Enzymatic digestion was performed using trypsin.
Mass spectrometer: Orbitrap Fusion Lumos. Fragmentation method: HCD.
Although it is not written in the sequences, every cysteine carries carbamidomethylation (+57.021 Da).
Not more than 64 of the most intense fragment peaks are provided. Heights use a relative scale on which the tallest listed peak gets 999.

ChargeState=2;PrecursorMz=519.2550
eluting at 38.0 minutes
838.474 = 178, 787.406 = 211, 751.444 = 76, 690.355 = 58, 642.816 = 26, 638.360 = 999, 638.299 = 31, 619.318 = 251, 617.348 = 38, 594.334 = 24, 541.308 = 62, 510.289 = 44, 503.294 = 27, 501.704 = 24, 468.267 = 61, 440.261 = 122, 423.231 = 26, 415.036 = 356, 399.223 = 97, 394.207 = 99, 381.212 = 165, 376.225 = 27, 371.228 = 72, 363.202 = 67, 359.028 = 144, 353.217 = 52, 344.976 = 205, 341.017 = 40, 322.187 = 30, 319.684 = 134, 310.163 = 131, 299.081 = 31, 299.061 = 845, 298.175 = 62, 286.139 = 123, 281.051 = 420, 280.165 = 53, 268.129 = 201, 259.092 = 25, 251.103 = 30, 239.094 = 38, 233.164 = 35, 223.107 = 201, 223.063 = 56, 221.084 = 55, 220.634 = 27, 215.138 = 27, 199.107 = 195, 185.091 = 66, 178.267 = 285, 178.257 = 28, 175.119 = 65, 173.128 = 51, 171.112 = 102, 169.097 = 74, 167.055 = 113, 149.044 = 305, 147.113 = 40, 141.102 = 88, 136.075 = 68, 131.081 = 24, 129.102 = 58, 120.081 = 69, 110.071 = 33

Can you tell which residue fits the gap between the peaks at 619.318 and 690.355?
The two peaks differ by 71.037; this matches alanine (A), residue mass 71.037.

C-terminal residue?
R (arginine).

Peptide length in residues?
The peptide has 9 residues.

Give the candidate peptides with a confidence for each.
SYPAPAEFR
Reliability: 99%
Not ruled out: none close

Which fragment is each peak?
y5 (619.318) | y7 (787.406) | a2 (223.107) | y5 2+ (310.163) | y7 2+ (394.207) | immonium F (120.081) | immonium Y (136.075) | y1 (175.119) | y6 (690.355) | y2 (322.187) | b2 (251.103)
Probably co-isolated: TPSLPTPPAR/2 at m/z 518.79, with b2 (199.107) | b3 (286.139) | b4 (399.223) | y4 (440.261) | y5 (541.308) | y6 (638.360) | y7 (751.444) | y8 (838.474)